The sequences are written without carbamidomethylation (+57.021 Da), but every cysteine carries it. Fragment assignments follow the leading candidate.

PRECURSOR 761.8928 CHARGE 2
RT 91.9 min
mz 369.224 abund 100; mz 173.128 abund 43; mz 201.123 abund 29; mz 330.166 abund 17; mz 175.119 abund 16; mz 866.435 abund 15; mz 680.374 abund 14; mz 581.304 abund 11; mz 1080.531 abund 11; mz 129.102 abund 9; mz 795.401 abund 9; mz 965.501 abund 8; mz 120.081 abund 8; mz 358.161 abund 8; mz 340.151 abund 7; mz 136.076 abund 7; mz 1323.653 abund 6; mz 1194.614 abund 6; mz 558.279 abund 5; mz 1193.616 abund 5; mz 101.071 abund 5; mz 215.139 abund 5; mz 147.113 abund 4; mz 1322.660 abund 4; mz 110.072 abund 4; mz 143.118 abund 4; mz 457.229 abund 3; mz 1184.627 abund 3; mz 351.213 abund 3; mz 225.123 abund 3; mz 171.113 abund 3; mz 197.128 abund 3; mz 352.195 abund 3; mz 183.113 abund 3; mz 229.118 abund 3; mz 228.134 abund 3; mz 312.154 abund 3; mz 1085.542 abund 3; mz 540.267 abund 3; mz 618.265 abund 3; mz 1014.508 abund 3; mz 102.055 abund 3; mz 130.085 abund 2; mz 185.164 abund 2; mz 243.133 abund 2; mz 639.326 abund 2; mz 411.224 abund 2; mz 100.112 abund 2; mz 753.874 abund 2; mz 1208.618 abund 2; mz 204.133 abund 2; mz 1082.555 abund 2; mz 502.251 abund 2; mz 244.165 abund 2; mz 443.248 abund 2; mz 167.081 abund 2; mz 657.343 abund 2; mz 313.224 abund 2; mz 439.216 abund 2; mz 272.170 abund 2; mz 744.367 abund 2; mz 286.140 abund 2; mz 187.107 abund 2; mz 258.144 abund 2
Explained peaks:
E immonium	102.055
VA-CO internal	143.118
VA internal	171.113
a2	173.128
y1	175.119
b2-H2O	183.113
VP internal	197.128
b2	201.123
EL-CO internal	215.139
EL-H2O internal	225.123
VE internal	229.118
EL internal	243.133
y2	272.170
DVA internal	286.140
b3-H2O	312.154
b3	330.166
ELD-H2O internal	340.151
y3-H2O	351.213
y3-NH3	352.195
ELD internal	358.161
y3	369.224
b4	443.248
VELD internal	457.229
b5-H2O	540.267
b5	558.279
y5	581.304
b6	657.343
y6	680.374
y7	795.401
y8	866.435
y9	965.501
y10	1080.531
y11	1193.616
y11 isotope	1194.614
y12	1322.660
y12 isotope	1323.653
Best match: TVELDVADVPDPPR (99%)
Modified residues: none
Mass error: +2.3 ppm
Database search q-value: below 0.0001
Protein match: Titin (Ttn, A2ASS6)
Protein's organism: Mus musculus
Observed mass: 1521.771 Da

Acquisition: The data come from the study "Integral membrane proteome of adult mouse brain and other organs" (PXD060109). Organism: Mus musculus. Conditions of this sample: genotype: wild type; material: skeletal muscle; extract: integral membrane fraction (carbonate-extracted); time: adult. Enzyme used for proteolysis: trypsin.